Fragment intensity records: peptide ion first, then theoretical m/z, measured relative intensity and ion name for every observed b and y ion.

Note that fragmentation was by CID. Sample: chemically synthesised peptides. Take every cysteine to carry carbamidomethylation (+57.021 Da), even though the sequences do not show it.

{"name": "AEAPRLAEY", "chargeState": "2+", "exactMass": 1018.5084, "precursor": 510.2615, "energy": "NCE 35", "m_z": [182.081,201.087,272.124,311.124,319.685,355.203,374.703,382.161,410.222,419.725,474.743,495.245,525.278,638.362,651.346,709.399,748.399,819.436,838.442], "ab": [350,589,340,100,20,20,50,40,559,390,30,40,50,150,20,420,999,989,849], "ion": ["y1","b2","b3","y2","b6²⁺","b7²⁺","y6²⁺","y3","y7²⁺","b8²⁺","y8²⁺","y4","b5","b6","y5","b7","y6","y7","b8"]}

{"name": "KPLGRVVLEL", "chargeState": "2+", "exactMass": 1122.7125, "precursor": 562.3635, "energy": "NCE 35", "m_z": [226.155,261.145,339.239,374.229,375.753,432.295,473.297,496.816,498.316,552.362,651.430,750.498,785.488,863.583,898.572,992.625,995.625], "ab": [60,20,20,30,60,140,20,999,500,20,30,160,230,150,280,50,799], "ion": ["b2","y2","b3","y3","b7²⁺","b8²⁺","y4","b9²⁺","y9²⁺","b5","b6","b7","y7","b8","y8","b9","y9"]}

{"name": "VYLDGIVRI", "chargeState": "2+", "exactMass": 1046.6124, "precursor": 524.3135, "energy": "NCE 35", "m_z": [263.139,288.203,376.223,387.271,393.248,458.766,474.779,491.250,500.355,548.271,557.377,661.356,672.404,760.424,785.488,916.525,948.551], "ab": [480,140,140,240,60,629,40,140,50,30,260,130,519,80,999,60,40], "ion": ["b2","y2","b3","y3","y7²⁺","b8²⁺","y8²⁺","b4","y4","b5","y5","b6","y6","b7","y7","b8","y8"]}

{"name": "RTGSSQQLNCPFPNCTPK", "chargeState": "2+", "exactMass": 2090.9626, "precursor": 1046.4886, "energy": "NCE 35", "m_z": [345.213,402.210,505.244,617.300,688.822,716.340,737.349,745.359,794.370,802.371,845.887,858.443,863.408,874.386,917.914,924.909,960.461,968.438,972.486,973.436,1120.491,1132.516,1229.569,1234.534,1347.618,1376.638,1473.690,1475.677,1587.733,1747.764,1777.800,1848.812,1935.869], "ab": [20,20,40,60,20,519,10,140,40,20,20,160,40,40,20,40,310,30,220,160,110,360,40,100,70,999,20,40,120,70,20,190,10], "ion": ["y3","b4","y4","b6","b12²⁺","y6","b13²⁺","b7","b14²⁺","y13²⁺","y14²⁺","b8","y7","b15²⁺","y16²⁺","b16²⁺","y8","y17²⁺","b9","b17²⁺","y9","b10","b11","y10","y11","b12","b13","y12","b14","b15","y15","b16","y17"]}

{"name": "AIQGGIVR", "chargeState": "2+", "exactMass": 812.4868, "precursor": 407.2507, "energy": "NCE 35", "m_z": [175.119,185.128,274.187,313.187,315.190,370.208,371.732,387.271,427.230,444.293,501.314,540.314,629.373,639.382], "ab": [130,340,100,380,999,110,90,70,20,110,809,40,849,40], "ion": ["y1","b2","y2","b3","y6²⁺","b4","y7²⁺","y3","b5","y4","y5","b6","y6","b7"]}

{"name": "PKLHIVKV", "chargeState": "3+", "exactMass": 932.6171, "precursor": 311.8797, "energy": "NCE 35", "m_z": [118.086,226.155,229.670,238.653,246.181,295.195,298.200,339.239,345.250,354.742,408.776,418.789,458.334,476.298,589.382,595.393,688.450], "ab": [80,160,470,739,150,549,140,50,500,589,509,999,340,250,30,20,20], "ion": ["y1","b2","y4²⁺","b4²⁺","y2","b5²⁺","y5²⁺","b3","y3","y6²⁺","b7²⁺","y7²⁺","y4","b4","b5","y5","b6"]}

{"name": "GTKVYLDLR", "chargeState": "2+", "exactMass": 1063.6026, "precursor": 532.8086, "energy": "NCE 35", "m_z": [175.119,287.171,288.203,331.697,386.240,403.230,445.753,453.774,504.298,516.314,549.303,662.387,679.377,777.414,778.446,906.541], "ab": [30,50,999,30,250,50,50,160,50,140,40,50,639,699,659,20], "ion": ["y1","b3","y2","b6²⁺","b4","y3","b8²⁺","y7²⁺","y8²⁺","y4","b5","b6","y5","b7","y6","y7"]}

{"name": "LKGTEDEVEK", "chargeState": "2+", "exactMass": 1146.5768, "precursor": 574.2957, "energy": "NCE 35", "m_z": [242.186,276.155,400.255,517.754,529.298,619.293,748.336,872.436,1001.479], "ab": [20,50,220,110,90,250,999,70,50], "ion": ["b2","y2","b4","y9²⁺","b5","y5","y6","b8","b9"]}

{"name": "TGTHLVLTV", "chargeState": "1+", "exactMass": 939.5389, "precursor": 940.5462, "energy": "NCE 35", "m_z": [332.218,397.183,510.267,609.336,681.429,722.420,782.477,823.467], "ab": [20,40,270,809,50,999,20,999], "ion": ["y3","b4","b5","b6","y6","b7","y7","b8"]}

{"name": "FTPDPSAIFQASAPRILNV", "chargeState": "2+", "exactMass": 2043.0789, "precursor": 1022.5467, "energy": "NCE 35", "m_z": [711.451,716.325,782.488,792.449,793.902,829.409,869.520,898.489,906.986,940.557,949.013,964.007,976.477,1068.616,1104.536,1175.573,1215.684,1262.605,1328.769,1333.642,1399.806,1583.890,1586.796,1699.880,1795.970], "ab": [310,30,100,130,20,40,120,999,100,60,20,50,20,60,20,40,60,40,20,90,20,40,20,20,20], "ion": ["y6","b7","y7","y15²⁺","b15²⁺","b8","y8","y17²⁺","b17²⁺","y9","y18²⁺","b18²⁺","b9","y10","b10","b11","y11","b12","y12","b13","y13","y15","b15","b16","y17"]}